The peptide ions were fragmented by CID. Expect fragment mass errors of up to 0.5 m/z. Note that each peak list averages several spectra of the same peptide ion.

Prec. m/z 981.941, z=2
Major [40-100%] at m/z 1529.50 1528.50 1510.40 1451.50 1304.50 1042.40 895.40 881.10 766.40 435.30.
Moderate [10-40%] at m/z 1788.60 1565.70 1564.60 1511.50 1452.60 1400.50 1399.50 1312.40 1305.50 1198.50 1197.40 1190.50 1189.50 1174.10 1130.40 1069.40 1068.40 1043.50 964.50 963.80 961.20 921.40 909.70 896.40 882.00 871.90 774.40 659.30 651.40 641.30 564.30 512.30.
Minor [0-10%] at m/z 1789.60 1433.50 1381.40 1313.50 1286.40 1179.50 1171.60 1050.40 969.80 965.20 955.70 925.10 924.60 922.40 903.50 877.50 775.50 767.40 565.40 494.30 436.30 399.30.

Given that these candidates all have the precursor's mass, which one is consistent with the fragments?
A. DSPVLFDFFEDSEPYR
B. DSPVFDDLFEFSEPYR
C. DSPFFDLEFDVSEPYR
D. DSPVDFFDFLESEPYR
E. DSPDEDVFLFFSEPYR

The answer is A, DSPVLFDFFEDSEPYR.

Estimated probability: 99%
Peaks accounted for: b4+ 399.30 | y3+ 435.30 | y3+ M+1 436.30 | b5-H2O+ 494.30 | b5+ 512.30 | y4+ 564.30 | y4+ M+1 565.40 | b6-H2O+ 641.30 | y5+ 651.40 | b6+ 659.30 | y6+ 766.40 | y6+ M+1 767.40 | b7+ 774.40 | b7+ M+1 775.50 | y14-H2O++ 871.90 | y7-H2O+ 877.50 | y14++ 881.10 | y7+ 895.40 | y7+ M+1 896.40 | b8-H2O+ 903.50 | b8+ 921.40 | b8+ M+1 922.40 | y15++ 924.60 | y8+ 1042.40 | y8+ M+1 1043.50 | b9-H2O+ 1050.40 | b9+ 1068.40 | b9+ M+1 1069.40 | y9-H2O+ 1171.60 | b10-H2O+ 1179.50 | y9+ 1189.50 | y9+ M+1 1190.50 | b10+ 1197.40 | b10+ M+1 1198.50 | y10-H2O+ 1286.40 | y10+ 1304.50 | y10+ M+1 1305.50 | b11+ 1312.40 | b11+ M+1 1313.50 | b12-H2O+ 1381.40 | b12+ 1399.50 | b12+ M+1 1400.50 | y11-H2O+ 1433.50 | y11+ 1451.50 | y11+ M+1 1452.60 | b13+ 1528.50 | b13+ M+1 1529.50 | y12+ 1564.60 | y12+ M+1 1565.70 | b15+ 1788.60 | b15+ M+1 1789.60